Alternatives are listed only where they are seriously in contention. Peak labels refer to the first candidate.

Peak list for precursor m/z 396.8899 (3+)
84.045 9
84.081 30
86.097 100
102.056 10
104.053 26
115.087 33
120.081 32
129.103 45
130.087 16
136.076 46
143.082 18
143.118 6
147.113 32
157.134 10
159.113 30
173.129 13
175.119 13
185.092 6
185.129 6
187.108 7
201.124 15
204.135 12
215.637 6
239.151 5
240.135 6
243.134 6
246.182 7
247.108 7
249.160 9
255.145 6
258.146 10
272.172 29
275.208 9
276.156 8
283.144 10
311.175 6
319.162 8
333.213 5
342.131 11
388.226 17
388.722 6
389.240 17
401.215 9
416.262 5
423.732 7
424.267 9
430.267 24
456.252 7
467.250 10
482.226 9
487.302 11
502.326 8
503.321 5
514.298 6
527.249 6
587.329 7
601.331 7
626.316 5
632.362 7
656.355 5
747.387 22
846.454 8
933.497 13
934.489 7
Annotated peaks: 86.097 (imm. L/I), 129.103 (y1-H2O), 115.087 (a2), 147.113 (y1), 84.081 (imm. K-NH3), 747.387 (y6), 143.082 (b2), 130.087 (y1-NH3), 933.497 (y8), 467.250 (y8 2+), 102.056 (imm. E), 84.045 (imm. E-H2O), 275.208 (y2), 846.454 (y7), 423.732 (y7 2+), 632.362 (y5), 503.321 (y4)
Call: AALSVDEVEKK
Reliability: 99%
PTMs: none | Molecular formula: C51H89N13O19 | Theoretical neutral mass: 1187.6398 Da | Intensity explained: 41% | Bond coverage: 8 of 10 | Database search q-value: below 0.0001 | Protein: Eukaryotic translation initiation factor 4 gamma 1 (Eif4g1, Q6NZJ6) | Protein positions: 1235-1245 | Organism: Mus musculus | Order not shown by the fragments: V8-E9

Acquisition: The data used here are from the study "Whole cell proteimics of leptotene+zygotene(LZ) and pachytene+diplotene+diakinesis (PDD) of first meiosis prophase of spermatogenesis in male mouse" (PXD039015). The sample was prepared from Mus musculus. The sample was digested using trypsin. Tandem mass spectra were obtained on Q Exactive Plus by means of HCD fragmentation.